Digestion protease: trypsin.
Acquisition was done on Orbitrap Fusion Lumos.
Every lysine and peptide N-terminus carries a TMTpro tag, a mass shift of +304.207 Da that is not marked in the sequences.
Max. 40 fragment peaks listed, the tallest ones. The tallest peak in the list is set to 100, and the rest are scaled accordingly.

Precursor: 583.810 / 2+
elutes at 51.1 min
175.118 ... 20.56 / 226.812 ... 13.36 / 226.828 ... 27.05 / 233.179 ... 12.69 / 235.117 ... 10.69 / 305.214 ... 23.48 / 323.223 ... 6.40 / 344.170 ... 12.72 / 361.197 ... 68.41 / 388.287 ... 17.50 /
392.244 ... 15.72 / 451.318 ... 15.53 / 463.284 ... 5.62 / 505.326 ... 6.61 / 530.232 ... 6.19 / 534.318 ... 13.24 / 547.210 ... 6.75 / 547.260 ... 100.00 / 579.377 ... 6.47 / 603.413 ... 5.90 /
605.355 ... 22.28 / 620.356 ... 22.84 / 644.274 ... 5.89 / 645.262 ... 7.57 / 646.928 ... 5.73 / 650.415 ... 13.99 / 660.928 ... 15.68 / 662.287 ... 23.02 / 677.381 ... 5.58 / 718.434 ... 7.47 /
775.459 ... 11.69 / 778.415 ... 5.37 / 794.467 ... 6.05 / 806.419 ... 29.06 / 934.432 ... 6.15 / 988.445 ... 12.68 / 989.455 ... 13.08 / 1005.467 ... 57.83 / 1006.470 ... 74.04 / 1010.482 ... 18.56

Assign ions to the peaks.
{"175.12": "y1", "361.20": "y2", "547.26": "y4", "662.29": "y5", "392.24": "b1", "505.33": "b2", "620.36": "b3", "677.38": "b4", "806.42": "b5", "344.17": "y2-NH3", "530.23": "y4-NH3", "644.27": "y5-H2O", "645.26": "y5-NH3", "305.21": "intact tag"}

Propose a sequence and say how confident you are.
SLN[Deamidated]GEWR, very high, 99%

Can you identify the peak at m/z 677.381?
m/z: 677.381 | Ion: b4 | Description: the first 4 residues (SLNG), charge 1+